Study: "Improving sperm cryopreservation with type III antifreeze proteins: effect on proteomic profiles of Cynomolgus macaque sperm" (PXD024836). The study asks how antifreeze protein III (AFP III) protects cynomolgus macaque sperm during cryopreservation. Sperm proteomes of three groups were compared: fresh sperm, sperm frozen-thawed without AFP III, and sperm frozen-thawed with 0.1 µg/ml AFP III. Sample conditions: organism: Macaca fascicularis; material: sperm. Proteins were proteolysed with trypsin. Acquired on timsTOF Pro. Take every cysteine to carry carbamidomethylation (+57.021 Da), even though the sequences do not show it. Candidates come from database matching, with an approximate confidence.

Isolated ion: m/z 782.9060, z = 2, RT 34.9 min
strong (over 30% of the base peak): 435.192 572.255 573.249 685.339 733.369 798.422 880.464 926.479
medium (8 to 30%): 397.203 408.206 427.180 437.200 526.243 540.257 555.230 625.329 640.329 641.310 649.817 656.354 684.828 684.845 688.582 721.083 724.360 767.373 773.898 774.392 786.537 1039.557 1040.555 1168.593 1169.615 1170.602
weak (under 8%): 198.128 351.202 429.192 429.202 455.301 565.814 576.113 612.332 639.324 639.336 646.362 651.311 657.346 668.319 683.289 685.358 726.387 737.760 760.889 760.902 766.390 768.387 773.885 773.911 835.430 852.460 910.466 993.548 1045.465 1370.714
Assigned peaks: [(435.192, "y_3 +MER"), (572.255, "y_4 +H"), (685.339, "y_5 +I"), (798.422, "y_6 +I"), (926.479, "y_7 +Q"), (1039.557, "y_8 +I"), (1168.593, "y_9 +E"), (684.845, "y_11 2+ +AE"), (733.369, "y_12 2+ +P"), (397.203, "b_4"), (526.243, "b_5 +E"), (639.336, "b_6 +I"), (767.373, "b_7 +Q"), (880.464, "b_8 +I"), (993.548, "b_9 +I"), (565.814, "b_10 2+ +H"), (555.230, "y_4-NH3"), (668.319, "y_5-NH3"), (640.329, "y_10-H2O 2+"), (724.360, "y_12-H2O 2+"), (773.911, "prec-H2O 2+"), (774.392, "prec-NH3 2+"), (427.180, "int. PAEE"), (540.257, "int. PAEEI"), (1040.555, "y_8 isotope")]
ID: VPAEEIQIIHMER [99%]
PTMs: none
Mass error: -6.7 ppm
Bonds covered: 9 of 12
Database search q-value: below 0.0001